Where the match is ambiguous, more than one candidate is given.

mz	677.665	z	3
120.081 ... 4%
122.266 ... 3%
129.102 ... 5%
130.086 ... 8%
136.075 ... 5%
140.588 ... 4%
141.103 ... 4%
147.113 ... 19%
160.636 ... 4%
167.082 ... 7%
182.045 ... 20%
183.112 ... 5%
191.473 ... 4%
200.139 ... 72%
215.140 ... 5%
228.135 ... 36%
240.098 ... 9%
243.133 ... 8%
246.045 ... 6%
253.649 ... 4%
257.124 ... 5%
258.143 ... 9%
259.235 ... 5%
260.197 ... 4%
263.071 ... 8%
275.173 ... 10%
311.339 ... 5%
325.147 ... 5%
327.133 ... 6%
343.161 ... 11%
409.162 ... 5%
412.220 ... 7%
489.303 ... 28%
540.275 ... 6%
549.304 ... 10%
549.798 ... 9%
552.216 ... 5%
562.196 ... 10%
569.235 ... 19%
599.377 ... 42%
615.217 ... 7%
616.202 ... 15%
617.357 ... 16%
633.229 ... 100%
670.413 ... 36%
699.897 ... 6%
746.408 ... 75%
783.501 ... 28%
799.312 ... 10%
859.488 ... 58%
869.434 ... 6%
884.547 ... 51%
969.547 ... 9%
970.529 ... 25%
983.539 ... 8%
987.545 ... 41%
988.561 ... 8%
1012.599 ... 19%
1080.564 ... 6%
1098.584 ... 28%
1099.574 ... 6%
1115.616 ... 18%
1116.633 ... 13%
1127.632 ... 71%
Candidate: DM[Oxidation]QGNAPSVQQLEQTLQK
Probability: 0.99
Close rivals: none close
Cleavages seen: 11 of 17
Organism: Trichoplusia ni
Labelled peaks: 633.229 = b6 | 746.408 = y6 | 200.139 = internal VQ-CO | 859.488 = y7 | 987.545 = y8 | 228.135 = internal VQ | 489.303 = y4 | 1098.584 = y9-NH3 | 970.529 = y8-NH3 | 569.235 = b6-CH4SO | 147.113 = y1 | 1115.616 = y9 | 617.357 = y5 | 616.202 = b6-NH3 | 799.312 = b8-H2O | 562.196 = b5 | 275.173 = y2 | 549.304 = y9-H2O++ | 258.143 = y2-NH3 | 549.798 = y9-NH3++ | 969.547 = y8-H2O | 263.071 = b2 | 130.086 = y1-NH3 | 243.133 = internal LE | 412.220 = internal PSVQ | 615.217 = b6-H2O | 540.275 = internal PSVQQ | 327.133 = b3-CH4SO | 129.102 = y1-H2O | 257.124 = internal QQ | 215.140 = internal TL

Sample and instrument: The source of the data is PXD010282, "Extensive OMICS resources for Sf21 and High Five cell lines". Species listed for the study: Spodoptera frugiperda and Trichoplusia ni. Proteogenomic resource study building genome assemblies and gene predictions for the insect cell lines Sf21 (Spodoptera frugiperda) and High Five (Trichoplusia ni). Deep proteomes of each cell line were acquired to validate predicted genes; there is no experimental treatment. The sample: strain: High Five; material: cells; extract: tryptic peptides, high pH reversed-phase prefractionated; method: MaxQuant Andromeda peak list, HCD FTMS. enzyme=trypsin. Fragments with a clear isotope pattern were recalculated as singly charged ions.